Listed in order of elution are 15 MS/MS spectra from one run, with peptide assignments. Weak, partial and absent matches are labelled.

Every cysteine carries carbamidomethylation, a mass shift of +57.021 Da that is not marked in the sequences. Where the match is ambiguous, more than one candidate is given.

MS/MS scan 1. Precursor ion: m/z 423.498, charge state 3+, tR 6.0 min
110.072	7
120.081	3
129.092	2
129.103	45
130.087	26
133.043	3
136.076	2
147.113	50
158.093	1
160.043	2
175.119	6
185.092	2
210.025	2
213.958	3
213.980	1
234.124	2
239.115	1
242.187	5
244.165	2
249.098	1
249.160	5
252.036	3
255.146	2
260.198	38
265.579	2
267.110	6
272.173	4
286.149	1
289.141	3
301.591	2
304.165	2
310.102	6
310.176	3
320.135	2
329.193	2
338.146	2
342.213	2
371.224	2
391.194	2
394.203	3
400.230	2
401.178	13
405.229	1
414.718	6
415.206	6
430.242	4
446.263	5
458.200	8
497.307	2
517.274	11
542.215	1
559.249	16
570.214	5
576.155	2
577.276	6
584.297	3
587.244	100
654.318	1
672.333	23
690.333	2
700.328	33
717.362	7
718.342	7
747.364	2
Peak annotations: none made
Best candidate: unassigned
Measured neutral mass: 1267.472 Da

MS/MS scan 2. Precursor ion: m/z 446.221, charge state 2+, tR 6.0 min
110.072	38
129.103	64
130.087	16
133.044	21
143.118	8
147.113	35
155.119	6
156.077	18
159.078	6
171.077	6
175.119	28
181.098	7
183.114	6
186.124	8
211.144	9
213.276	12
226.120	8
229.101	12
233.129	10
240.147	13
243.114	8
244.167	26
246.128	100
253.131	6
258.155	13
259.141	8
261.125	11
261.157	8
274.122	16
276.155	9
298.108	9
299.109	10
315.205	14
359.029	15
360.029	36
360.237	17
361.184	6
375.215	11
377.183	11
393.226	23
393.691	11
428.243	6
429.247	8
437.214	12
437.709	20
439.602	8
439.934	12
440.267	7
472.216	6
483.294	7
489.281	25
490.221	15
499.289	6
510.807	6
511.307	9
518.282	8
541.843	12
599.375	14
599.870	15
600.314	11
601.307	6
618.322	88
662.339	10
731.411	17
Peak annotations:
129.103 y1-H2O
130.087 y1-NH3
133.044 a1
147.113 y1
246.128 a2
274.122 b2
360.237 y3
437.214 prec-H2O^2
437.709 prec-NH3^2
472.216 internal EEGR
489.281 y4
600.314 y5-H2O
618.322 y5
731.411 y6
Best candidate: CLEEGRK
How sure: fairly confident, 85%
Runners-up: none in contention
Chemical formula: C35H62N12O13S; Theoretical neutral mass: 890.4280 Da; Measured neutral mass: 890.427 Da; Order not fixed by the main ion series: G5-R6

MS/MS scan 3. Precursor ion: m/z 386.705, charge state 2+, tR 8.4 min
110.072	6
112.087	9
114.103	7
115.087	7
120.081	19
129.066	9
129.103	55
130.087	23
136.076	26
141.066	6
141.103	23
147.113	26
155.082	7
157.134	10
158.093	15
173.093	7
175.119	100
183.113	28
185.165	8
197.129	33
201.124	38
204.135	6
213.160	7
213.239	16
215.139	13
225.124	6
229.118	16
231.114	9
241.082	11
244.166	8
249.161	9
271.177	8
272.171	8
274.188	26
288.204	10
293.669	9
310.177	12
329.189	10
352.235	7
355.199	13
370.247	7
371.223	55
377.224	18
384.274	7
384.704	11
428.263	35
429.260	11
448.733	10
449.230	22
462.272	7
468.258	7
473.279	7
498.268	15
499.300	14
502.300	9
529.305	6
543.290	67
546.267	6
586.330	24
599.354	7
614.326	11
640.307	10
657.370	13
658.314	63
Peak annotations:
158.093 y1-NH3
175.119 y1
272.171 y2
293.669 y5^2
329.189 y3
586.330 y5
657.370 y6
Best candidate: DARTGPR
How sure: tentative, 50%
Runners-up: none in contention
Measured neutral mass: 771.395 Da

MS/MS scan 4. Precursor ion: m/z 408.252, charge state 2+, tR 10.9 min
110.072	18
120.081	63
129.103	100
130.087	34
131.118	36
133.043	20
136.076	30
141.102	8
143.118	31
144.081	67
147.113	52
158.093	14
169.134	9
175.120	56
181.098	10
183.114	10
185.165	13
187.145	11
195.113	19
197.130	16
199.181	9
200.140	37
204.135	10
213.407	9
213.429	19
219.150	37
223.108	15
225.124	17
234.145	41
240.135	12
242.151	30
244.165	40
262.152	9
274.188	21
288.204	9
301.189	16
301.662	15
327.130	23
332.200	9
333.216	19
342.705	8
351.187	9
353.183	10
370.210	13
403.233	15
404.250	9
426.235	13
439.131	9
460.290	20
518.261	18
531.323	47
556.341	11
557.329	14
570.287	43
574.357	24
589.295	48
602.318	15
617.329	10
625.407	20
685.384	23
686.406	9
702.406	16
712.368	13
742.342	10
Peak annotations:
129.103 y1-H2O
130.087 y1-NH3
147.113 y1
225.124 b2-NH3
234.145 y2
242.151 b2
333.216 y3
342.705 y6-H2O^2
353.183 b3-NH3
370.210 b3
557.329 y5-NH3
574.357 y5
685.384 y6-NH3
Best candidate: LQQIVSK
How sure: fairly confident, 95%
Runners-up: none in contention
Chemical formula: C36H66N10O11; Theoretical neutral mass: 814.4913 Da; Measured neutral mass: 814.489 Da; Order not fixed by the main ion series: L1-Q2

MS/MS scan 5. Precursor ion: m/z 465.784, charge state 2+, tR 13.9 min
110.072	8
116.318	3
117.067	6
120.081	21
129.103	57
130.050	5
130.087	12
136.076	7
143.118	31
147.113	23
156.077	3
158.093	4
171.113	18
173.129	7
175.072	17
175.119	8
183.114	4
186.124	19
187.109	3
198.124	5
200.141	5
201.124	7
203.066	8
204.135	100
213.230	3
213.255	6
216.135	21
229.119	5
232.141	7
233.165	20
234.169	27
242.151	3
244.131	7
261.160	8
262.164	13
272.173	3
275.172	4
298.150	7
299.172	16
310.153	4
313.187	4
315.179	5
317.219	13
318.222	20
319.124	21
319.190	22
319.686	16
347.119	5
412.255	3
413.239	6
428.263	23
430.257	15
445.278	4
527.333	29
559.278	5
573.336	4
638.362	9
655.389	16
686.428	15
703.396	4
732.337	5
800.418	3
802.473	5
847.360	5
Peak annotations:
129.103 y1-H2O
130.087 y1-NH3
147.113 y1
186.124 y2-H2O
187.109 y2-NH3
204.135 y2
244.131 y3-NH3
261.160 y3
413.239 internal LELG
703.396 y7
802.473 y8
Best candidate: KVSLELGGK
How sure: leaning, 80%
Runners-up: none in contention
Measured neutral mass: 929.553 Da

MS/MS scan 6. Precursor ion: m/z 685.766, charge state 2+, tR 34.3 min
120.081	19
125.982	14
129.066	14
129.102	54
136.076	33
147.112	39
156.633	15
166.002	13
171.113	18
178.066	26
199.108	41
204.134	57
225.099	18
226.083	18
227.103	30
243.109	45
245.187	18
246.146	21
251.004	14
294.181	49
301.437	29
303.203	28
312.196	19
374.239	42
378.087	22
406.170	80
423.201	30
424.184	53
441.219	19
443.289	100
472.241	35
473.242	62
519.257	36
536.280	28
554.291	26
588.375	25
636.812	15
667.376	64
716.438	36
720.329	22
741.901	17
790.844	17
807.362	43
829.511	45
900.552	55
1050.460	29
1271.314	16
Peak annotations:
129.102 y1-H2O
147.112 y1
378.087 b3
720.329 y6
807.362 y7
1050.460 y9
Best candidate: CCGWSGQSDWK
How sure: fairly confident, 90%
Runners-up: none in contention
Chemical formula: C57H79N17O19S2; Theoretical neutral mass: 1369.5180 Da; Measured neutral mass: 1369.517 Da; Order not fixed by the main ion series: G6-W10

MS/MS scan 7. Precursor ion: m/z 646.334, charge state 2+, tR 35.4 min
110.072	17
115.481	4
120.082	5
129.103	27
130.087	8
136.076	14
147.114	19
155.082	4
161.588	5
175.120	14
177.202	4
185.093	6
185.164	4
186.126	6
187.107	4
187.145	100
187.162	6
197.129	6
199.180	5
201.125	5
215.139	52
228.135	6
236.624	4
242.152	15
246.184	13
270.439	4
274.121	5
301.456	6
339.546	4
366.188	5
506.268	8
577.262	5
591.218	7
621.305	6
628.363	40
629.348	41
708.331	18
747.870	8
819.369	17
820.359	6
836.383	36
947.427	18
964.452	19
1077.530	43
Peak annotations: none made
Best candidate: not identified
Measured neutral mass: 1290.653 Da

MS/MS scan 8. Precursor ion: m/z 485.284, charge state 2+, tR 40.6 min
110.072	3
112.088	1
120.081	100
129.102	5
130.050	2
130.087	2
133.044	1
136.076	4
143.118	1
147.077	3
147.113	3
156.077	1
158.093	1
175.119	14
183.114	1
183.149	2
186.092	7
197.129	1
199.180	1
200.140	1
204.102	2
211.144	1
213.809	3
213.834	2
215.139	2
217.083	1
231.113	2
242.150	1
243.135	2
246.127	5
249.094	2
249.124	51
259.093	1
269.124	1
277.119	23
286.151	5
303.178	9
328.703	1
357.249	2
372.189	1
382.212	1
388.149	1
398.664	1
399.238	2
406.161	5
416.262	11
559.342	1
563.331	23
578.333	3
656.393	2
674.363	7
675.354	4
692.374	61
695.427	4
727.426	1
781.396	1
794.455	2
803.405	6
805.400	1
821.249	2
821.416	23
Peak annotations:
129.102 y1-H2O
130.087 y1-NH3
147.113 y1
215.139 a2
243.135 b2
328.703 y6^2
559.342 y5
656.393 y6
727.426 y7
Best candidate: ELAPLLADK
How sure: tentative, 45%
Runners-up: none in contention
Measured neutral mass: 968.553 Da

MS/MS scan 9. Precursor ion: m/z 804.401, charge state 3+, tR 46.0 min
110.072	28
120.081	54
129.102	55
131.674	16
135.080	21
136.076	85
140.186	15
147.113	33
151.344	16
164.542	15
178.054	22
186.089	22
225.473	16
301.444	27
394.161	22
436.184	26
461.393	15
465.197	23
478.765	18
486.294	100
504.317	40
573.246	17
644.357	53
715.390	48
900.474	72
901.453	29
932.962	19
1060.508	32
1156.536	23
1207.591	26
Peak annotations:
120.081 immonium F
129.102 y1-H2O
136.076 immonium Y
147.113 y1
186.089 internal GQ
486.294 y4
504.317 b4
644.357 y6
715.390 y7
900.474 y9
901.453 b8-NH3
1060.508 y10
1207.591 y11
Best candidate: KVIYPTESTGQFCGQAGTPLEK
How sure: fairly confident, 90%
Runners-up: none in contention
Chemical formula: C106H167N27O35S; Theoretical neutral mass: 2410.1839 Da; Measured neutral mass: 2410.181 Da; Order not fixed by the main ion series: K1-Y4, P5-Q11, G14-Q15, G17-T18, P19-E21

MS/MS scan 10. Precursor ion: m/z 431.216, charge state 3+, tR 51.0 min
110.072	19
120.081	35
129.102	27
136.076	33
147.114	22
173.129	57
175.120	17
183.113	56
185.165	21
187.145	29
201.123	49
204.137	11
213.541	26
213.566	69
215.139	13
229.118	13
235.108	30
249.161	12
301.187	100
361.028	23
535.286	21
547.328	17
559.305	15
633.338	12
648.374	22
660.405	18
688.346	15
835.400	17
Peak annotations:
110.072 immonium H
120.081 immonium F
129.102 y1-H2O
147.114 y1
201.123 a2
229.118 b2
559.305 y4
688.346 y5
835.400 y6
Best candidate: EVLDFEQFHK
How sure: fairly confident, 90%
Runners-up: none in contention
Chemical formula: C60H86N14O18; Theoretical neutral mass: 1290.6245 Da; Measured neutral mass: 1290.626 Da; Order not fixed by the main ion series: E1-V2, L3-D4, Q7-H9

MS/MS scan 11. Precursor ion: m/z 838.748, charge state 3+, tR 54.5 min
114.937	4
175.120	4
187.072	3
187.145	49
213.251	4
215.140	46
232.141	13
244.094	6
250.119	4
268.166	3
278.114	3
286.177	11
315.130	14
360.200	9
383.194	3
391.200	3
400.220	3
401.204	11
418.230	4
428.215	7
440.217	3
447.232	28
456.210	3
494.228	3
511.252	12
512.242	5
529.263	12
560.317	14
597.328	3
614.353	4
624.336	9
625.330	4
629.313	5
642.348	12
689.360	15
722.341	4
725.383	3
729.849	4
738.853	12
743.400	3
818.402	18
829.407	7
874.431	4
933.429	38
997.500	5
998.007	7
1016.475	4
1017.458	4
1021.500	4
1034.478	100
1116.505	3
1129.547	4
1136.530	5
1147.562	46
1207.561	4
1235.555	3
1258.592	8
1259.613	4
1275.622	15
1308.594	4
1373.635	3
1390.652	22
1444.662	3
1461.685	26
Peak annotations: none made
Best candidate: none found
Measured neutral mass: 2513.222 Da
Part of the spectrum fits: TLADQLTDEELSQGR, charge 2, m/z 838.41; its peaks: y1 175.120, b2 215.140, y2 232.141, b3 286.177, y3 360.200, b4 401.204, y4 447.232, b5 529.263, y5 560.317, b6 642.348, y6 689.360, y7 818.402, y8 933.429, y9 1034.478, b10 1116.505, y10 1147.562, y11 1275.622, y12 1390.652, y13 1461.685

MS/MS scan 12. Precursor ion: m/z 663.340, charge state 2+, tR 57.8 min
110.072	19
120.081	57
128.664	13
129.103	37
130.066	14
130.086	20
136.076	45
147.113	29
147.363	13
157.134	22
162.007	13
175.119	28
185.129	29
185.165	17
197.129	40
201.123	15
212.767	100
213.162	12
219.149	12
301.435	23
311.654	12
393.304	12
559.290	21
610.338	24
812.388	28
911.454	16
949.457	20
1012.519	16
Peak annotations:
120.081 immonium F
129.103 y1-H2O
130.086 y1-NH3
147.113 y1
157.134 a2
185.129 b2
812.388 y6
911.454 y7
1012.519 y8
Best candidate: LAETVFNFQEK
How sure: fairly confident, 90%
Runners-up: none in contention
Chemical formula: C61H92N14O19; Theoretical neutral mass: 1324.6663 Da; Measured neutral mass: 1324.665 Da; Order not fixed by the main ion series: L1-A2, F6-E10

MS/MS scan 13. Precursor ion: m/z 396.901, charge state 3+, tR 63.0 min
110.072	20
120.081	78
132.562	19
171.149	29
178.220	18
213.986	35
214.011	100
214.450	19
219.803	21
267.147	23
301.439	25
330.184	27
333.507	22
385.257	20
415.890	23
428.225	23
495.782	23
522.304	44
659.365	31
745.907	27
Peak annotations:
110.072 immonium H
120.081 immonium F
171.149 a2
330.184 y5^2
495.782 y8^2
522.304 y4
659.365 y5
Best candidate: VVALFHLAYR
How sure: leaning, 70%
Runners-up: none in contention
Measured neutral mass: 1187.681 Da

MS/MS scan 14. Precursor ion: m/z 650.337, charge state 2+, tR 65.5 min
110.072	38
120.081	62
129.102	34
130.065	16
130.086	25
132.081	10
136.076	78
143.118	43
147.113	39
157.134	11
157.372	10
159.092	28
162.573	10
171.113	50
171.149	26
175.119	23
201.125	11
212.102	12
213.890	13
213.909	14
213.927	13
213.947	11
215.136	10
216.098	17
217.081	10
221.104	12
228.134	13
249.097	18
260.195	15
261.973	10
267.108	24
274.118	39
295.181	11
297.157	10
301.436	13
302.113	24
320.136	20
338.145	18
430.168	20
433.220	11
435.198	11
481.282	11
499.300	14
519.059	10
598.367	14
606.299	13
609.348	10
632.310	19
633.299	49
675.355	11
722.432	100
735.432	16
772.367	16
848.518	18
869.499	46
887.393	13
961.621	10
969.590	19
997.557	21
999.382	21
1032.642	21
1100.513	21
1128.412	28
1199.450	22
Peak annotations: none made
Best candidate: none found
Measured neutral mass: 1298.659 Da

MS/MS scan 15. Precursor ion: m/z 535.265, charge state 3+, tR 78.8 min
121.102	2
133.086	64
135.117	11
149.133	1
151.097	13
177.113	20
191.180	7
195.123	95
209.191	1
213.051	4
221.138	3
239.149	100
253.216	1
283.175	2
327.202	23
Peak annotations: none made
Best candidate: unassigned
Measured neutral mass: 1602.773 Da

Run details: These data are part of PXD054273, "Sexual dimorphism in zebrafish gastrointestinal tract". Species sampled: Danio rerio. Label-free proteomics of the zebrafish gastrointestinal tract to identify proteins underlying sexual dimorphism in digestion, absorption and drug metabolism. Experimental condition: material: gastrointestinal tract. The enzyme used for digestion was trypsin. Mass spectrometer Q Exactive HF, fragmentation HCD.